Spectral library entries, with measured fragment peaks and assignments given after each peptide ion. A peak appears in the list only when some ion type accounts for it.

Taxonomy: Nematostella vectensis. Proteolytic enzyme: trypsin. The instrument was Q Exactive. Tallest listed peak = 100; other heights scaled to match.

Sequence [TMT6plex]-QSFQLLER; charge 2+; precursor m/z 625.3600
101.071(12.2) [imm. Q], 102.055(4.8) [imm. E], 112.087(10.9) [imm. R-NH3], 120.081(9.0) [imm. F], 157.108(2.8) [y1-H2O+], 158.092(10.0) [y1-NH3+], 175.118(100.0) [y1+], 199.180(2.7) [LL-CO internal]
215.138(3.3) [LE-CO internal], 227.175(2.7) [LL internal], 230.169(41.9) [intact tag], 235.107(2.1) [SF internal], 243.133(6.1) [LE internal], 276.133(3.6) [FQ internal], 287.134(10.0) [y2-NH3+], 304.160(7.1) [y2+]
330.232(14.2) [a1+], 355.233(1.7) [QLL internal], 358.227(22.8) [b1+], 363.165(6.1) [SFQ internal], 389.216(1.6) [FQL internal], 400.217(6.7) [y3-NH3+], 417.242(7.0) [y3+], 417.266(2.1) [a2+]
427.248(2.3) [b2-H2O+], 445.259(16.2) [b2+], 476.249(4.3) [SFQL internal], 513.300(1.8) [y4-NH3+], 530.328(5.4) [y4+], 564.332(11.9) [a3+], 574.316(2.1) [b3-H2O+], 592.327(20.3) [b3+]
641.360(1.9) [y5-NH3+], 658.386(4.6) [y5+], 692.390(8.3) [a4+], 703.358(1.6) [b4-NH3+], 720.385(63.3) [b4+], 805.461(12.1) [y6+], 816.442(3.0) [b5-NH3+], 833.469(50.3) [b5+]
892.485(27.8) [y7+], 918.557(2.7) [a6+], 929.526(2.0) [b6-NH3+], 946.553(16.5) [b6+], 1047.600(2.3) [a7+], 1075.594(11.4) [b7+]
Estimated confidence: 99%

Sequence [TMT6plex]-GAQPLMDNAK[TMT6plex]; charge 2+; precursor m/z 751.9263
101.071(1.6) [imm. Q], 183.149(3.6) [PL-CO internal], 211.143(3.1) [PL internal], 230.169(100.0) [intact tag], 259.196(3.2) [a1+], 287.191(14.9) [b1+], 358.228(37.0) [b2+], 376.275(28.9) [y1+]
447.311(13.1) [y2+], 457.210(5.2) [PLMD internal], 458.291(28.6) [a3+], 486.286(68.7) [b3+], 509.283(2.8) [y7++], 544.329(2.3) [y3-NH3+], 561.353(46.2) [y3+], 564.306(2.7) [y8-H2O++]
583.338(4.4) [b4+], 668.427(8.0) [a5+], 676.380(15.4) [y4+], 696.421(14.6) [b5+], 742.922(4.9) [prec-H2O++], 743.407(15.3) [prec-NH3++], 799.465(2.1) [a6+], 807.419(15.9) [y5+]
827.461(7.1) [b6+], 920.502(5.9) [y6+], 942.488(31.7) [b7+], 1000.531(5.8) [y7-NH3+], 1017.557(58.2) [y7+], 1056.529(10.2) [b8+], 1099.576(1.8) [a9+], 1127.569(5.9) [b9+]
1216.655(3.6) [y9+]
Estimated confidence: 99%

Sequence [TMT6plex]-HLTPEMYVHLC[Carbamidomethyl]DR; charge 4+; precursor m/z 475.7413
102.055(1.8) [imm. E], 104.053(5.5) [imm. M], 110.071(42.1) [imm. H], 112.087(2.2) [imm. R-NH3], 136.075(19.0) [imm. Y], 158.092(2.0) [y1-NH3+], 175.118(27.1) [y1+], 187.143(1.7) [LT-CO internal]
197.128(1.0) [LT-H2O internal], 199.107(22.3) [TP internal], 209.139(1.0) [VH-CO internal], 215.138(2.3) [LT internal], 223.154(3.8) [HL-CO internal], 227.102(36.5) [PE internal], 230.169(27.3) [intact tag], 233.094(4.8) [EM-CO internal]
237.134(3.4) [VH internal], 251.149(5.6) [HL internal], 261.089(7.0) [EM internal], 267.115(6.8) [MY-CO internal], 273.118(1.4) [y2-NH3+], 276.063(1.2) [C[Carbamidomethyl]D internal], 290.144(2.8) [y2+], 295.110(5.3) [MY internal]
330.704(1.3) [b4-H2O++], 339.233(28.0) [a1+], 350.217(1.3) [VHL internal], 358.142(14.6) [PEM internal], 367.228(100.0) [b1+], 406.142(1.6) [EMY-H2O internal], 424.152(2.2) [EMY internal], 433.148(2.5) [y3-NH3+]
450.175(15.5) [y3+], 452.317(7.6) [a2+], 480.311(23.2) [b2+], 521.204(4.1) [PEMY internal], 526.205(2.5) [HLC[Carbamidomethyl]D internal], 531.237(1.9) [MYVH internal], 546.232(1.4) [y4-NH3+], 553.363(4.2) [a3+]
563.258(27.0) [y4+], 563.348(13.7) [b3-H2O+], 581.358(28.3) [b3+], 620.273(1.7) [PEMYV internal], 683.291(2.8) [y5-NH3+], 700.317(50.1) [y5+], 757.331(1.6) [PEMYVH internal], 789.443(5.9) [b5-H2O+]
799.385(23.2) [y6+], 807.455(3.4) [b5+], 920.482(4.0) [b6-H2O+], 962.447(15.5) [y7+], 1083.543(1.6) [b7-H2O+], 1093.488(16.8) [y8+], 1204.518(5.8) [y9-H2O+], 1222.529(7.5) [y9+]
1319.581(7.4) [y10+]
Estimated confidence: 99%

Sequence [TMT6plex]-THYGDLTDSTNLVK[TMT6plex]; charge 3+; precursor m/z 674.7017
110.071(3.8) [imm. H], 136.075(16.9) [imm. Y], 171.076(3.1) [ST-H2O internal], 189.086(1.6) [ST internal], 200.139(3.5) [NL-CO internal], 203.066(1.4) [DS internal], 216.097(3.9) [TN internal], 228.134(2.3) [NL internal]
230.169(20.3) [intact tag], 234.641(2.3) [b2++], 285.118(1.3) [STN-H2O internal], 303.129(1.1) [STN internal], 316.172(3.6) [b3++], 329.181(1.8) [TNL internal], 331.216(4.9) [b1+], 336.118(4.7) [YGD internal]
376.274(52.3) [y1+], 440.281(2.5) [a2+], 450.265(1.9) [b2-H2O+], 468.275(20.0) [b2+], 475.342(50.5) [y2+], 588.426(17.0) [y3+], 603.344(3.0) [a3+], 631.337(7.2) [b3+]
685.442(3.5) [y4-NH3+], 688.359(11.7) [b4+], 702.469(15.7) [y4+], 786.489(1.6) [y5-NH3+], 803.386(100.0) [b5+], 873.522(1.9) [y6-NH3+], 888.475(12.0) [a6+], 890.545(4.2) [y6+]
916.469(19.8) [b6+], 988.547(1.8) [y7-NH3+], 989.519(2.1) [a7+], 999.506(20.0) [b7-H2O+], 1005.573(3.6) [y7+], 1017.516(9.0) [b7+], 1106.621(1.1) [y8+], 1114.533(10.0) [b8-H2O+]
1132.543(32.3) [b8+], 1201.564(13.0) [b9-H2O+], 1219.575(5.4) [b9+], 1302.609(5.4) [b10-H2O+], 1416.654(2.7) [b11-H2O+], 1434.664(4.2) [b11+]
Estimated confidence: 99%